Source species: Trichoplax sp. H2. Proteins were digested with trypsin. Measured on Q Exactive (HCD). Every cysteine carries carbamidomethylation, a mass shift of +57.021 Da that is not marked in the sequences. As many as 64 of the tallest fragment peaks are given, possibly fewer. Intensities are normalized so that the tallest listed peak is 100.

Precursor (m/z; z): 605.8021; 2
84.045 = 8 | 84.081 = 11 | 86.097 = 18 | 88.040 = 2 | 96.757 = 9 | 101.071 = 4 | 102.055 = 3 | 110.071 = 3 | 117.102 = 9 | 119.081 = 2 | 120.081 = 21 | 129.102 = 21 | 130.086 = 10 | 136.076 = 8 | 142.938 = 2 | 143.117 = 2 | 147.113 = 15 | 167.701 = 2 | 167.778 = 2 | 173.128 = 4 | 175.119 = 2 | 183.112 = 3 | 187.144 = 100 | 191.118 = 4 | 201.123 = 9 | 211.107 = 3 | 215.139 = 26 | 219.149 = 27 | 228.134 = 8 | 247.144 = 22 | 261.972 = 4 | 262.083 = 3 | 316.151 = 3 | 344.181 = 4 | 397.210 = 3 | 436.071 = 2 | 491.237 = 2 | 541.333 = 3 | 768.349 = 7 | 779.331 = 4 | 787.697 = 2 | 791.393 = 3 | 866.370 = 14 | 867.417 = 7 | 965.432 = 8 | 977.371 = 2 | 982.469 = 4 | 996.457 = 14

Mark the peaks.
84.045 (imm E-H2O), 84.081 (imm K-NH3), 86.097 (imm L/I), 101.071 (imm Q), 102.055 (imm E), 129.102 (y1-H2O), 130.086 (y1-NH3), 136.076 (imm Y), 147.113 (y1), 187.144 (a2), 215.139 (b2), 344.181 (b3), 397.210 (y3), 768.349 (y6), 867.417 (y7), 996.457 (y8)

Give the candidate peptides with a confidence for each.
TIEVNEQSYK
Chance of being right: 99%
Close rivals: none

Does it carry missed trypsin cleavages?
Missed cleavages: none.